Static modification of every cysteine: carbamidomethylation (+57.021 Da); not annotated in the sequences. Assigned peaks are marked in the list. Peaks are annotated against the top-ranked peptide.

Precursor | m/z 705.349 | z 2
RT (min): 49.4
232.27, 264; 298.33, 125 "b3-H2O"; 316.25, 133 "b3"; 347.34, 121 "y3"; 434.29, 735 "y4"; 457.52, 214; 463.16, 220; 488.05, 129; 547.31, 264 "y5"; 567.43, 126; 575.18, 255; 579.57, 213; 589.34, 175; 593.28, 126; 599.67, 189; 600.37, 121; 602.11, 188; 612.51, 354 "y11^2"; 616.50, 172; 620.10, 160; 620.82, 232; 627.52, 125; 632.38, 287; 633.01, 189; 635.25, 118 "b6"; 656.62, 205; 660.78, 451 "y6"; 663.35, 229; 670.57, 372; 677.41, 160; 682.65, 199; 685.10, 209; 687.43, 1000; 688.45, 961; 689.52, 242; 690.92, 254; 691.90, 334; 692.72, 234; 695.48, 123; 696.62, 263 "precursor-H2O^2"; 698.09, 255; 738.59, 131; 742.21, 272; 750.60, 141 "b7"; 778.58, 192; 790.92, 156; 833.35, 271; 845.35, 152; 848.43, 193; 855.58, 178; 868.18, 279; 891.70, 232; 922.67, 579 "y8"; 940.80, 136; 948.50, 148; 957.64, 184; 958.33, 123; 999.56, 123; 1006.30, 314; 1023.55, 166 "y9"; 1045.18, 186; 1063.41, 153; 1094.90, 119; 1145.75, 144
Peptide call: SVEATFDILSGDR - 99%
PTMs: none
Theoretical neutral mass: 1408.6834 Da
Matched intensity: 23%
Cleavages seen: 9 of 12
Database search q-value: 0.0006
Neutral mass: 1408.683 Da
Stretches of unproven order: S1-V2, G11-R13

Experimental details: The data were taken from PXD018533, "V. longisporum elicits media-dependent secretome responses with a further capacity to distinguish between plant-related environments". The analysed material came from Verticillium longisporum. Recorded for this sample: strain: Vl43; material: culture supernatant (exoproteome); medium: simulated xylem medium; time: 4 days in test medium after 4 days pre-culture. Peptides were generated by digestion with trypsin. How were the spectra acquired? On LTQ Orbitrap Velos, using CID. MS2 resolution: low (0.5 m/z tolerance).